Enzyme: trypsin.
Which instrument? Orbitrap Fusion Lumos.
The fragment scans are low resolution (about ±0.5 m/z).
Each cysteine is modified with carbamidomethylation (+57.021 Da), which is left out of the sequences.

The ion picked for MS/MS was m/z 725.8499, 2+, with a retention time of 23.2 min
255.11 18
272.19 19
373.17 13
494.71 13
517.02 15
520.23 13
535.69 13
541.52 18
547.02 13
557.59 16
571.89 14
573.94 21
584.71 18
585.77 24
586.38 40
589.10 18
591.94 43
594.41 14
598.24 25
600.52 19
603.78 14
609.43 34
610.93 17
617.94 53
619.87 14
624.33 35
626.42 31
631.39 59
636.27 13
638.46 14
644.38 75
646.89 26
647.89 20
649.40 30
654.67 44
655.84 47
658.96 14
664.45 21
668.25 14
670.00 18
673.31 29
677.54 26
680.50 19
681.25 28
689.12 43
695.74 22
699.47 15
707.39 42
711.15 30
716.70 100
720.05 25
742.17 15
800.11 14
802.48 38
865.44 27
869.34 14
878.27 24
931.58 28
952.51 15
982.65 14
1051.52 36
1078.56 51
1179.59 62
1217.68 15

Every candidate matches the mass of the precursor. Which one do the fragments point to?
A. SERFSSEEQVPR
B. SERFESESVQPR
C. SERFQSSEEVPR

B = SERFESESVQPR. Matched b and y fragment ions: 9 for A, 14 for B and 10 for C.

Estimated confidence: near certain
Fragment ions: 272.19 y(2); 373.17 b(3); 520.23 b(4); 586.38 y(5); 617.94 y(10)²⁺; 631.39 b(5)-H2O; 649.40 b(5); 716.70 p-H2O²⁺; 802.48 y(7); 865.44 b(7); 931.58 y(8); 952.51 b(8); 1051.52 b(9); 1078.56 y(9); 1179.59 b(10); 1217.68 y(10)-NH3